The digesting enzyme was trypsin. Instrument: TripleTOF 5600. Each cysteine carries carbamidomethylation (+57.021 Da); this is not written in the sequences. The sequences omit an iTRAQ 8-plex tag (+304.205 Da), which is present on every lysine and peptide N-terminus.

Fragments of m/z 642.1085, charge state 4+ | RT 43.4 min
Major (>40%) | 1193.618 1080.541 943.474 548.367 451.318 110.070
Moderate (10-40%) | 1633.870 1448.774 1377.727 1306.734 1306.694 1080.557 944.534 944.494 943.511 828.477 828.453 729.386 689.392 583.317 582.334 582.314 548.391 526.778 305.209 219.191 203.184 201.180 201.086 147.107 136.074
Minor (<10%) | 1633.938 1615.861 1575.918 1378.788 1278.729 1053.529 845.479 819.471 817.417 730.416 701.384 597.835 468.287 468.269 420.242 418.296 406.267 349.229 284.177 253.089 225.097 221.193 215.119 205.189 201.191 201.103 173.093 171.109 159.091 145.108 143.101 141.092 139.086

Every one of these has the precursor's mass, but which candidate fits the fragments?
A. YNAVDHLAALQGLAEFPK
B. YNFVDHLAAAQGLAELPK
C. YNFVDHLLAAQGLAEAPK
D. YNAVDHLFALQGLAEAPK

Candidate C.

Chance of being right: 99%
Assignments:
ion	m/z
y1 +K	451.318
y2 +P	548.367
y5 +AEA	819.471
b1 +Y	468.269
b2 +N	582.314
b3 +F	729.386
b4 +V	828.453
b5 +D	943.474
b6 +H	1080.541
b7 +L	1193.618
b8 +L	1306.694
b9 +A	1377.727
b10 +A	1448.774
b12 +QG	1633.870
b12^2+	817.417
b12-18	1615.861
a3	701.384
internal-AE	201.086
internal-DH-28	225.097
internal-DH	253.089
imm(H)	110.070
imm(Y)	136.074
tag ion	305.209